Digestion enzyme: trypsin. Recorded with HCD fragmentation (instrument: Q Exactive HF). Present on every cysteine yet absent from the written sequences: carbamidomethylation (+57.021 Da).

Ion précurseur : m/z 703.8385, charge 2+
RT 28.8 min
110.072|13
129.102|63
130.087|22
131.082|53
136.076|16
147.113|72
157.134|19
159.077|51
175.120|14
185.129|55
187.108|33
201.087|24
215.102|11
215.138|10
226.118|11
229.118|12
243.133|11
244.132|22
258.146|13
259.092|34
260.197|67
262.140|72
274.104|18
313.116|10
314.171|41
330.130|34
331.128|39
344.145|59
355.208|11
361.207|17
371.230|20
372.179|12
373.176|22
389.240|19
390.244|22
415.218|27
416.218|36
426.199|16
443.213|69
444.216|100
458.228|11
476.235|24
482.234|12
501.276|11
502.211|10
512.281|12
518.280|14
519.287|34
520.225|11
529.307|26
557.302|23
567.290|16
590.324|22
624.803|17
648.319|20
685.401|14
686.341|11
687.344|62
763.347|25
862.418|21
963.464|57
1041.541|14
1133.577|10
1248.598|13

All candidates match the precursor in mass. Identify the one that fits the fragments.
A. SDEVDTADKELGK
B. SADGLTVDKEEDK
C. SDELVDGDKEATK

Candidate B, SADGLTVDKEEDK. Matched ions (b and y): 1 for A, 15 for B and 1 for C.

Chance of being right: 0.99
Peak identities:
- 147.113: y1
- 262.140: y2
- 520.225: y4
- 648.319: y5
- 763.347: y6
- 862.418: y7
- 963.464: y8
- 482.234: y8(2+)
- 1133.577: y10
- 567.290: y10(2+)
- 1248.598: y11
- 624.803: y11(2+)
- 159.077: b2
- 274.104: b3
- 331.128: b4
- 129.102: y1-H2O
- 130.087: y1-NH3
- 244.132: y2-H2O
- 373.176: y3-H2O
- 502.211: y4-H2O
- 313.116: b4-H2O
- 426.199: b5-H2O
- 131.082: a2
- 187.108: internal VD-CO
- 215.102: internal VD
- 215.138: internal LT
- 258.146: internal KE
- 259.092: internal EE
- 371.230: internal GLTV